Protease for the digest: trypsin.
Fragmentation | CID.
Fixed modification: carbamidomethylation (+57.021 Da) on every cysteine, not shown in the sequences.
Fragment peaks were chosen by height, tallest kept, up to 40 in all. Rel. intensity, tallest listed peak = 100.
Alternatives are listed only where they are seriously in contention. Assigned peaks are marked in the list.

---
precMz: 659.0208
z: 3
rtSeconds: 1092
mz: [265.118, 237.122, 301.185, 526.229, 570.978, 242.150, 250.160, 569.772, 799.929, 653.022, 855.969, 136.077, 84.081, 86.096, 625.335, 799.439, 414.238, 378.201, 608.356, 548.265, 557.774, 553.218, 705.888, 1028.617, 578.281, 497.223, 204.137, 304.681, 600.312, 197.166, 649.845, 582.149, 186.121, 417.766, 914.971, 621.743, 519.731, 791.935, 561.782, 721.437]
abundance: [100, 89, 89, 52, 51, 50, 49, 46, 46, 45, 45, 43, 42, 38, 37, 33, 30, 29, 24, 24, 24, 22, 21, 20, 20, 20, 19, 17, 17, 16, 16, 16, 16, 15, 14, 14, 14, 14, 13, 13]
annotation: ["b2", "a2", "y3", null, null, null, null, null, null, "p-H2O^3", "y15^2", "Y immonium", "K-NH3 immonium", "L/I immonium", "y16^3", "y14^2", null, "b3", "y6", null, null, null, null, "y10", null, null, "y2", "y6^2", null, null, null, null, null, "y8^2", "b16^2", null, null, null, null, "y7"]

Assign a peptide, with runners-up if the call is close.
  TYLYDYKGHILHGLPGK [99%]